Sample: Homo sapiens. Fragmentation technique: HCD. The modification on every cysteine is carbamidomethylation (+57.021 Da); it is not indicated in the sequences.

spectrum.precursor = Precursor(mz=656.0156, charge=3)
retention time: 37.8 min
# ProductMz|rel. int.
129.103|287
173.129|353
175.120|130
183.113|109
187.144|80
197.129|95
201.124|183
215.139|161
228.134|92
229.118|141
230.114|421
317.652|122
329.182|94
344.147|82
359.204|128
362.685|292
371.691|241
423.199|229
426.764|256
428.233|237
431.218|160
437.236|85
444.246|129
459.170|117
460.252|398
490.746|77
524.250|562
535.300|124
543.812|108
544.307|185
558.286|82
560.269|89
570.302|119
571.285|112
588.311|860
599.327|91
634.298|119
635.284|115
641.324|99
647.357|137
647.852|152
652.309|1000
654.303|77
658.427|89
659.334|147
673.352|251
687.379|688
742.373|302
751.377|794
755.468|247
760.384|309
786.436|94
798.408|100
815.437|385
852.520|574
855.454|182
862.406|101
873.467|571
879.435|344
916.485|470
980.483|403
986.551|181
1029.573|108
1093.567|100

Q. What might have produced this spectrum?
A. SLKDNTTLLTQVQTTM(+15.99)R - firm

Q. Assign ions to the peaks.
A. y1 175.120, y3 423.199, y4 524.250, y5 652.309, y6 751.377, y7 879.435, y8 980.483, y8++ 490.746, y9 1093.567, b2 201.124, b4 444.246, b5 558.286, b6 659.334, b7 760.384, b8 873.467, b8++ 437.236, b9 986.551, b10++ 544.307, y3-CH4SO 359.204, y4-CH4SO 460.252, y5-CH4SO 588.311, y5-H2O 634.298, y5-NH3 635.284, y5-H2O++ 317.652, y6-CH4SO 687.379, y7-CH4SO 815.437, y7-NH3 862.406, y7-H2O++ 431.218, y8-CH4SO 916.485, y9-CH4SO 1029.573, b2-H2O 183.113, b6-H2O 641.324, b7-H2O 742.373, b7-H2O++ 371.691, b8-H2O 855.454, b8-H2O++ 428.233, b10-H2O++ 535.300, b11-H2O++ 599.327, a2 173.129, TL-CO internal 187.144, TL-H2O internal 197.129, TL internal 215.139, QV internal 228.134, TQ internal 230.114, TQV internal 329.182

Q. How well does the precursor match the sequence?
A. The calculated m/z comes out at 656.0140, for an error of +2.5 ppm.

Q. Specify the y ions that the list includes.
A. y1, y3, y4, y5, y6, y7, y8 and y9.

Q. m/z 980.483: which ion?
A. Assignment for m/z 980.483: y8, i.e. the last 8 residues (TQVQTTMR), charge 1+.